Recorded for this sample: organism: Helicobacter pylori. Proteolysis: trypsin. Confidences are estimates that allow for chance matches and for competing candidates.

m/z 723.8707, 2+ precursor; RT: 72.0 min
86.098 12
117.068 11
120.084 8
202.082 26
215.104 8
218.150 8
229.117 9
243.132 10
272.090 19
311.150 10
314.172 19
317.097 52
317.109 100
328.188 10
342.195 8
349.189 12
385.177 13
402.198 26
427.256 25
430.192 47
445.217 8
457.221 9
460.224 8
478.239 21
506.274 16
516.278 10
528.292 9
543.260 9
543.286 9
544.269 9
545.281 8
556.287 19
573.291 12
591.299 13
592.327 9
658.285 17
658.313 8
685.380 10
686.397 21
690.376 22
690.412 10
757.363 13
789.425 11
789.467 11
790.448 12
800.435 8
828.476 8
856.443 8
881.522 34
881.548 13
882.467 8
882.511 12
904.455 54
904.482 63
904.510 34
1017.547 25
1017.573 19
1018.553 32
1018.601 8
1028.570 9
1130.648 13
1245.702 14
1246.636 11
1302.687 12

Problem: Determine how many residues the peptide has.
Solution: 13 residues long.

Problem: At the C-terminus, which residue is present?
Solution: K = lysine.

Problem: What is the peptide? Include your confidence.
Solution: [+57.0215]-SGDLIDVVLEMAK
Match probability: 0.85

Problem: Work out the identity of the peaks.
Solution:
m/z 86.10: immonium L/I
m/z 117.07: a1+
m/z 202.08: b2+
m/z 218.15: y2+
m/z 314.17: int DVV
m/z 317.11: b3+
m/z 328.19: int IDV
m/z 349.19: y3+
m/z 402.20: a4+
m/z 427.26: int IDVV
m/z 430.19: b4+
m/z 460.22: y4-H2O+
m/z 478.24: y4+
m/z 543.29: b5+
m/z 658.31: b6+
m/z 690.38: y6+
m/z 757.36: b7+
m/z 789.47: y7+
m/z 856.44: b8+
m/z 904.48: y8+
m/z 1017.57: y9+
m/z 1130.65: y10+
m/z 1302.69: y12+